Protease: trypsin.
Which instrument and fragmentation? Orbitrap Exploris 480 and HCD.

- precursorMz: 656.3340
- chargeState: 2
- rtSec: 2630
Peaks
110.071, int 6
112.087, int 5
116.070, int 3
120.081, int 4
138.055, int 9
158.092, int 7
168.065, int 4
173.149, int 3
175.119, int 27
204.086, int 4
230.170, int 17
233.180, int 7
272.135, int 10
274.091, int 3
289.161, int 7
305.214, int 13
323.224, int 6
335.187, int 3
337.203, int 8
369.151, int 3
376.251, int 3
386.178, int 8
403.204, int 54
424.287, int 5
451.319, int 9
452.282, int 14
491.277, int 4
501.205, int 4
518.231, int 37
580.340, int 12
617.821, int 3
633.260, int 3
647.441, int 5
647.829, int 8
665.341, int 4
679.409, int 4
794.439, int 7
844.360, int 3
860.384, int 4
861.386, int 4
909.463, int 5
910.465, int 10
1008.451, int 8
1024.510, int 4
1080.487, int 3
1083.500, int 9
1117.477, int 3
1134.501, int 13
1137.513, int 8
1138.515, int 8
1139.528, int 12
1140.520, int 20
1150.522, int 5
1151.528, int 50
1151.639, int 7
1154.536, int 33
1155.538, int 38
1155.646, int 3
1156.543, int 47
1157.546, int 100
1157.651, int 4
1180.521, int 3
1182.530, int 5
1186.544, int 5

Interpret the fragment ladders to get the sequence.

Neutral mass 1310.653 Da (precursor m/z 656.3340, 2+).

For the y series, read from the C-terminus and start from water plus a proton (19.018):
y1 175.119: +156.101 = R
y2 289.161: +114.042 = N
y3 403.204: +114.043 = N
y4 518.231: +115.027 = tentatively D
y5 633.260: +115.029 = D
y7 860.384: +227.124 = tentatively A + R, or L/I + N, or Q + V, order unknown
Last y -> MH+ (whole peptide): 451.28 = F with the terminal +304.21

b series | from N-terminus | start H+ (1.007):
b1 452.282: +451.275 = F with the terminal +304.21
b2 580.340: +128.058 = Q
b3 679.409: +99.069 = V
b4 794.439: +115.030 = D
b5 909.463: +115.024 = tentatively D
Gap between the last b ion and the whole peptide (MH+, less water): 384.19 = a gap, left open

Sequence with mass gaps: (+304.21)-FQVD[115.024]NNR.

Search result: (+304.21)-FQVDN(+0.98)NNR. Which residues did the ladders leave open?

N(+0.98) accounts for the 115.024 gap (calc. 115.027).
The whole peptide comes to 1310.654 Da, against 1310.653 measured.

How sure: very strong
Peaks accounted for: 112.087 Imm-R-17, 120.081 Imm-F, 158.092 y1-17, 175.119 y1, 272.135 y2-17, 289.161 y2, 305.214 tag ion, 386.178 y3-17, 403.204 y3, 424.287 a1, 452.282 b1, 501.205 y4-17, 518.231 y4, 580.340 b2, 633.260 y5, 679.409 b3, 794.439 b4, 860.384 y7, 861.386 y7 isotope, 909.463 b5